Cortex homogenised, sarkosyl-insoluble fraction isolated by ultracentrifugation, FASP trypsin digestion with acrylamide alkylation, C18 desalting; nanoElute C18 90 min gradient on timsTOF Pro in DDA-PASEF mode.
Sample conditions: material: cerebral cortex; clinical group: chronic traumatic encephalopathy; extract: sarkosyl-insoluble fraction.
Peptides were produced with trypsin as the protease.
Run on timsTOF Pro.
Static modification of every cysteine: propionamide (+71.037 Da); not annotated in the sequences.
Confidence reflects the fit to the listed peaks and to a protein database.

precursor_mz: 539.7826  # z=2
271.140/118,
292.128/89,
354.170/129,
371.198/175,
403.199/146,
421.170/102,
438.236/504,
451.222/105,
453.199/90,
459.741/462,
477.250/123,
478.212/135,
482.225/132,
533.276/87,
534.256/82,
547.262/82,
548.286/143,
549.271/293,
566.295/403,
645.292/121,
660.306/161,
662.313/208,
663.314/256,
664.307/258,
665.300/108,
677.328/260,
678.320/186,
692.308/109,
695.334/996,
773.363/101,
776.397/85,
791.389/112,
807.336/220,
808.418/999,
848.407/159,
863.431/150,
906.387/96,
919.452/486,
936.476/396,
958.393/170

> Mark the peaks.
438.236 [y3+], 566.295 [y4+], 695.334 [y5+], 808.418 [y6+], 936.476 [y7+], 271.140 [b3+], 548.286 [y4-H2O+], 549.271 [y4-NH3+], 677.328 [y5-H2O+], 791.389 [y6-NH3+], 919.452 [y7-NH3+], 459.741 [y7-H2O++], 292.128 [internal-QY], 421.170 [internal-EQY], 534.256 [internal-LEQY]

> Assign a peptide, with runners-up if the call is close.
- AAQLEQYQK (prob. 0.99)

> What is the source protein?
Beta-soluble NSF attachment protein (NAPB, Q9H115), residues 172 to 180.